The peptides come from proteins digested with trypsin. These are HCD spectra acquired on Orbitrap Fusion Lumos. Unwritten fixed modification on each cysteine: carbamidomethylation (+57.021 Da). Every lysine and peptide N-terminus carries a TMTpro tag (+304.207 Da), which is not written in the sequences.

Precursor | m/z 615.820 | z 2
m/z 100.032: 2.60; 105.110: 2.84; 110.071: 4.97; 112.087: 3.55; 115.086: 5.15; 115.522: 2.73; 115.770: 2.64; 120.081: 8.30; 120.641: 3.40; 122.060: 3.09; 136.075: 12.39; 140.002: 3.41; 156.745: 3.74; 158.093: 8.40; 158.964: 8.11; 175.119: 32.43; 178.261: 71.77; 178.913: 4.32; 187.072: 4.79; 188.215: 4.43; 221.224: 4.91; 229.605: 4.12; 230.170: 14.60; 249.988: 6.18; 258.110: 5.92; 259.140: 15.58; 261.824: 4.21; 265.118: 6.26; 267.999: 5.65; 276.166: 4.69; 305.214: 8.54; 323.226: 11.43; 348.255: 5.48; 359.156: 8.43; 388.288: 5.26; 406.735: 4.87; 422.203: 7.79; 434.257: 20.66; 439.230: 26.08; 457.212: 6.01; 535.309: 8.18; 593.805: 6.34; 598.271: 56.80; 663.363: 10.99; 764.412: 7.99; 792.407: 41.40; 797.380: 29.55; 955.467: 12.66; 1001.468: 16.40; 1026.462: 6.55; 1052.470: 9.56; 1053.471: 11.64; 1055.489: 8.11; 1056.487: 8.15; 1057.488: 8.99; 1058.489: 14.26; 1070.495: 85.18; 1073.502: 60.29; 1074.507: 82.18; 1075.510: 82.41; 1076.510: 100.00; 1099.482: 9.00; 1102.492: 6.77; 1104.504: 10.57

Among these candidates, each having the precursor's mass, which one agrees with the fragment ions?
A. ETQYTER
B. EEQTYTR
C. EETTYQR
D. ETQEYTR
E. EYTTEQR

D fits best. Series b and y, matched ions: 5 for A, 7 for B, 3 for C, 9 for D and 3 for E.

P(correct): 99%
Labelled peaks:
112.087 imm. R-NH3
136.075 imm. Y
158.093 y1-NH3
175.119 y1
259.140 y2-NH3
276.166 y2
305.214 tag ion
359.156 internal TQE
422.203 y3-NH3
434.257 b1
439.230 y3
535.309 b2
663.363 b3
764.412 a4
792.407 b4
797.380 y6
955.467 b5